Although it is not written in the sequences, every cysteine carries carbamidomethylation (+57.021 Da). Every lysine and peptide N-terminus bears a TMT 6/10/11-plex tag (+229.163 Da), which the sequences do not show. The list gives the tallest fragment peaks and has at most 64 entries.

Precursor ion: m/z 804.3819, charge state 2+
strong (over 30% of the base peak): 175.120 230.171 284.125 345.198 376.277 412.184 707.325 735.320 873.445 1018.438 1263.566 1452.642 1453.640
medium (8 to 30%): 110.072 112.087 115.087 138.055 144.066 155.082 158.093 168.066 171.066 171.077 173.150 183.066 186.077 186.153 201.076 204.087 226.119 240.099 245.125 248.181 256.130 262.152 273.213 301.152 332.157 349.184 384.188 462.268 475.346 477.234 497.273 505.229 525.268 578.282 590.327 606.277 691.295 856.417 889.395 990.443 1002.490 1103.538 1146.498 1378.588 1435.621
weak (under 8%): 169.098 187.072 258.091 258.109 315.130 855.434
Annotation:
175.12  y1 +R
262.15  y2 +S
349.18  y3 +S
462.27  y4 +L
590.33  y5 +Q
873.45  y8 +PGE
1002.49  y9 +E
1103.54  y10 +T
1263.57  y11 +C
345.20  b1 +N(deam)
505.23  b2 +C
606.28  b3 +T
735.32  b4 +E
889.40  b6 +PG
1018.44  b7 +E
1146.50  b8 +Q
158.09  y1-NH3
245.13  y2-NH3
332.16  y3-NH3
855.43  y8-H2O
856.42  y8-NH3
477.23  a2
578.28  a3
707.33  a4
990.44  a7
155.08  int. PG
187.07  int. GE
240.10  int. EQ-H2O
258.11  int. EQ
284.13  int. EPG
315.13  int. GEQ
412.18  int. PGEQ
525.27  int. PGEQL
112.09  imm(R-NH3)
230.17  intact tag
Leading candidate: N(deam)CTEPGEQLSSR (confidence 0.99)
PTMs: deamidation on N1
Share of listed intensity explained: 65%
Observed mass: 1606.749 Da
Residues the ladder does not order: P5-G6

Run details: Organism(s): Mus musculus. Experimental condition: strain: C57BL/6J; material: pancreatic islets.